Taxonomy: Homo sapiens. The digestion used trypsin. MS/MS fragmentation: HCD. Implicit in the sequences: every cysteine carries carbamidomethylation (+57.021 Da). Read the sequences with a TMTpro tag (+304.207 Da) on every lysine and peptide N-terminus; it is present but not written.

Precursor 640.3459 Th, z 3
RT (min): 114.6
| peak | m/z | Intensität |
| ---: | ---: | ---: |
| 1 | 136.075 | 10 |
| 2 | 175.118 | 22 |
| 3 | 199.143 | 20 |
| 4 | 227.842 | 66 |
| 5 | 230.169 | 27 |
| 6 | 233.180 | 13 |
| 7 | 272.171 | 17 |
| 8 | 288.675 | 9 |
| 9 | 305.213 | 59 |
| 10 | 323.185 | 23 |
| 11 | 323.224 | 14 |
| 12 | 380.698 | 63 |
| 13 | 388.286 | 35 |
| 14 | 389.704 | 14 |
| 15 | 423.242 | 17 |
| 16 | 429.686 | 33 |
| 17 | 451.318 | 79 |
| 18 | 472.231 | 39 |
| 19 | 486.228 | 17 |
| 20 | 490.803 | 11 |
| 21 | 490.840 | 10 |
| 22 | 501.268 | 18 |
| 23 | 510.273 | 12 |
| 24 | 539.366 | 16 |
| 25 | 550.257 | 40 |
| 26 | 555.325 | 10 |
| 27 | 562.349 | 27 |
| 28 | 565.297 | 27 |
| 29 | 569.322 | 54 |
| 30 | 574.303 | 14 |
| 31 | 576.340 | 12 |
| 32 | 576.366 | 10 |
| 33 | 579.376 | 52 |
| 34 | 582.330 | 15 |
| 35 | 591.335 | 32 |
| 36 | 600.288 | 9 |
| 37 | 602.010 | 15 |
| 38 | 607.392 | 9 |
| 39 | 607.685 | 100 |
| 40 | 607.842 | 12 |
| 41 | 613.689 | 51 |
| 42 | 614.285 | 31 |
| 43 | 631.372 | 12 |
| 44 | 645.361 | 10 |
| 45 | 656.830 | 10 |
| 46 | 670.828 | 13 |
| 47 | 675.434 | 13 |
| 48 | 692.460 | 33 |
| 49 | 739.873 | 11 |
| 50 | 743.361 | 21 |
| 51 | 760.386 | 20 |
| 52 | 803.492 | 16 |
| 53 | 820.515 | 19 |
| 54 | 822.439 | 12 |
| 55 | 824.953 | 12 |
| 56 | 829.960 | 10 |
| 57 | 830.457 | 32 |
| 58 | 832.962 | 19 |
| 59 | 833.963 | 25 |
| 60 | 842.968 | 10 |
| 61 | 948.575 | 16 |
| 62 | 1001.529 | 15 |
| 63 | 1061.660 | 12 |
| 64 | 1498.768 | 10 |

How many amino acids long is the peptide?
The peptide has 10 residues.

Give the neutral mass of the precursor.
1918.016 Da, calculated as (m/z − 1.00728) × 3.

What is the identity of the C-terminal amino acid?
Lysine, symbol K.

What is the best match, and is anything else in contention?
RDS(+79.97)DIQQLQK
Posterior probability: 0.99
Competing matches: n/a

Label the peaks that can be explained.
precursor-H3PO4+++ = 607.685; y1+ = 451.318; b4-H3PO4++ = 380.698; tag ion = 305.213; y2+ = 579.376; b6++ = 550.257; y3+ = 692.460; b4++ = 429.686; b7++ = 614.285; y2-NH3+ = 562.349; b7-H3PO4++ = 565.297; b3-H3PO4++ = 323.185; b4-H3PO4+ = 760.386; y4+ = 820.515; b6-H3PO4++ = 501.268; b5++ = 486.228; y5+ = 948.575; y4-NH3+ = 803.492; b6-H3PO4+ = 1001.529; b8++ = 670.828; y3-NH3+ = 675.434; y6+ = 1061.660; b2+ = 576.340; b3-H3PO4+ = 645.361; b2++ = 288.675

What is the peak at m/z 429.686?
At m/z 429.686: b4++, corresponding to the first 4 residues (RDSD), charge 2+.

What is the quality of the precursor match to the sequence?
The theoretical value, m/z 640.3463, yields a relative error of -0.6 ppm.